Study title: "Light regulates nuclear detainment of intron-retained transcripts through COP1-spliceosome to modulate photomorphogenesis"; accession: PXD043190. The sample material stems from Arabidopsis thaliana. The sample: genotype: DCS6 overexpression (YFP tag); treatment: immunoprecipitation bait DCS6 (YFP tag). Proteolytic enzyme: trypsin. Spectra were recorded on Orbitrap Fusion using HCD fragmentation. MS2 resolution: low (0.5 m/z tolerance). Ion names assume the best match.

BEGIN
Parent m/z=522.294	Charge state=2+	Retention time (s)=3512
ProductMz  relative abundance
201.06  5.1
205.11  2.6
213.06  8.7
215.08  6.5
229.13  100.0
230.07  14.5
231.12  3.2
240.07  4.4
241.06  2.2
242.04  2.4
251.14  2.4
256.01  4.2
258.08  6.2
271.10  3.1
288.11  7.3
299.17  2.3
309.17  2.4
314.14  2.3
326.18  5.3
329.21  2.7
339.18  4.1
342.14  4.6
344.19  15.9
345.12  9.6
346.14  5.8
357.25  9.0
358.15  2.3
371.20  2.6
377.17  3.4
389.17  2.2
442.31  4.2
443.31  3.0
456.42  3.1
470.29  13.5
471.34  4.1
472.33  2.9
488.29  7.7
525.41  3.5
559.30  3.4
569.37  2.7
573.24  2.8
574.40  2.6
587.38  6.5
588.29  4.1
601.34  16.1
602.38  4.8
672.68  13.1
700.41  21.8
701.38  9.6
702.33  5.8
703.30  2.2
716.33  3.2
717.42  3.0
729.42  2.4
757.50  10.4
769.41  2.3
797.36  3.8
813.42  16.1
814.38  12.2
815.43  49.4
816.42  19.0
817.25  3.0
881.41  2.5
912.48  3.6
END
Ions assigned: y(2) = 229.13 | y(3) = 344.19 | b(2) = 258.08 | b(3) = 357.25 | b(4) = 470.29 | b(5) = 601.34 | b(6) = 700.41 | b(7) = 815.43 | b(8) = 912.48 | y(3)-H2O = 326.18 | b(2)-H2O = 240.07 | b(3)-H2O = 339.18 | b(7)-H2O = 797.36 | a(3) = 329.21 | a(4) = 442.31 | b(3) 13C = 358.15 | b(4) 13C = 471.34 | b(5) 13C = 602.38 | b(6) 13C = 701.38 | b(7) 13C = 816.42
ID: KEVIMVDPL
Est. probability: 99%
Molecular formula: C47H82N10O14S; Calculated mass: 1042.5733 Da; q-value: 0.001; Cleavage: one end was not made by the enzyme